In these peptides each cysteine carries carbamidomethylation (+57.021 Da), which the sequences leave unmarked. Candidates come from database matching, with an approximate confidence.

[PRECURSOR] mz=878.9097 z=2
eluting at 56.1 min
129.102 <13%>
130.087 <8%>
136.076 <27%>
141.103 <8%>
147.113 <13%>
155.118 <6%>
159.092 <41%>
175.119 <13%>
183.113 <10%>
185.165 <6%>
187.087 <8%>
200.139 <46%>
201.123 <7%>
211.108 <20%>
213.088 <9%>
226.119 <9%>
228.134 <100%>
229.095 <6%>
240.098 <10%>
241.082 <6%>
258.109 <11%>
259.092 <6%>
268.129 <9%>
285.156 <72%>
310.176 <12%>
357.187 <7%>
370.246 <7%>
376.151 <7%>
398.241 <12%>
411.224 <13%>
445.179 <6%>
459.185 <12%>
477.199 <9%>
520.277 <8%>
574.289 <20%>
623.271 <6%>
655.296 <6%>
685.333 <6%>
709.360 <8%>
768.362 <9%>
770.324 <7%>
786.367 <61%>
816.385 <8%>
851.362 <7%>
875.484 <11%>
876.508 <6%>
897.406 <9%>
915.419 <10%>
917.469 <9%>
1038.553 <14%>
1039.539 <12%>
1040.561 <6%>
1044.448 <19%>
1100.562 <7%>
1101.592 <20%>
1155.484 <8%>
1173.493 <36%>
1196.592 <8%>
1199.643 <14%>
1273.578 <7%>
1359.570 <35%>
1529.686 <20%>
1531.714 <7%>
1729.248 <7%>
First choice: NLGLWEEEPDYTYK (prob. 99%)
Molecular formula: C81H113N17O27; Calculated mass: 1755.7992 Da; Matched intensity: 68%; Bond coverage: 11 of 13; Precursor neutral mass: 1755.805 Da; Order not shown by the fragments: N1-L2, P9-D10
Annotated peaks:
129.102 <13%> "y1-H2O"
130.087 <8%> "y1-NH3"
136.076 <27%> "imm. Y"
141.103 <8%> "unknown"
147.113 <13%> "y1"
155.118 <6%> "unknown"
159.092 <41%> "imm. W"
175.119 <13%> "unknown"
183.113 <10%> "unknown"
185.165 <6%> "unknown"
187.087 <8%> "unknown"
200.139 <46%> "a2"
201.123 <7%> "unknown"
211.108 <20%> "b2-NH3"
213.088 <9%> "int PD"
226.119 <9%> "unknown"
228.134 <100%> "b2"
229.095 <6%> "unknown"
240.098 <10%> "unknown"
241.082 <6%> "int EE-H2O"
258.109 <11%> "unknown"
259.092 <6%> "int EE"
268.129 <9%> "b3-NH3"
285.156 <72%> "b3"
310.176 <12%> "y2"
357.187 <7%> "unknown"
370.246 <7%> "a4"
376.151 <7%> "int PDY"
398.241 <12%> "b4"
411.224 <13%> "y3"
445.179 <6%> "unknown"
459.185 <12%> "unknown"
477.199 <9%> "int PDYT"
520.277 <8%> "unknown"
574.289 <20%> "y4"
623.271 <6%> "unknown"
655.296 <6%> "unknown"
685.333 <6%> "unknown"
709.360 <8%> "unknown"
768.362 <9%> "y6-H2O"
770.324 <7%> "unknown"
786.367 <61%> "y6"
816.385 <8%> "unknown"
851.362 <7%> "unknown"
875.484 <11%> "unknown"
876.508 <6%> "unknown"
897.406 <9%> "y7-H2O"
915.419 <10%> "y7"
917.469 <9%> "unknown"
1038.553 <14%> "unknown"
1039.539 <12%> "unknown"
1040.561 <6%> "unknown"
1044.448 <19%> "y8"
1100.562 <7%> "unknown"
1101.592 <20%> "unknown"
1155.484 <8%> "y9-H2O"
1173.493 <36%> "y9"
1196.592 <8%> "unknown"
1199.643 <14%> "unknown"
1273.578 <7%> "unknown"
1359.570 <35%> "y10"
1529.686 <20%> "y12"
1531.714 <7%> "unknown"
1729.248 <7%> "unknown"

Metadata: The proteins underwent trypsin digestion. Precursor fragmentation: HCD.